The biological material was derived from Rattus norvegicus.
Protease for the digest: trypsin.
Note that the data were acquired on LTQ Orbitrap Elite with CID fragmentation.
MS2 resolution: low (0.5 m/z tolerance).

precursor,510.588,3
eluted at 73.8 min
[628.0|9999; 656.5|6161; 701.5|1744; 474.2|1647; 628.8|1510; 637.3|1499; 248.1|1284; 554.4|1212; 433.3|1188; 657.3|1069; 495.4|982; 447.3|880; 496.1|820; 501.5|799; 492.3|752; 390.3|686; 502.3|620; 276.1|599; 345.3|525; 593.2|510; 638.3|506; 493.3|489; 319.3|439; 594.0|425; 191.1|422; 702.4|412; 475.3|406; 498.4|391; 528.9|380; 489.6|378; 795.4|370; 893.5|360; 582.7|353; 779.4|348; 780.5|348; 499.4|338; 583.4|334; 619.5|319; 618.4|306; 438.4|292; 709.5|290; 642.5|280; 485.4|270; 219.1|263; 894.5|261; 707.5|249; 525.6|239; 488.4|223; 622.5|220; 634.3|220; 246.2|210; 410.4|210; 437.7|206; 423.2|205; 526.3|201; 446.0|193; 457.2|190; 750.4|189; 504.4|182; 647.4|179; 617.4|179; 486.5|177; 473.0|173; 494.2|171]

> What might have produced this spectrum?
EKGYC[Carbamidomethyl]AALYEGLR, probability 0.90

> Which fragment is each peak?
y3 = 345.3 | y4 = 474.2 | y5 = 637.3 | y6 = 750.4 | b8 = 893.5 | b9++ = 528.9 | y11-H2O++ = 628.0 | y4 isotope = 475.3 | b8 isotope = 894.5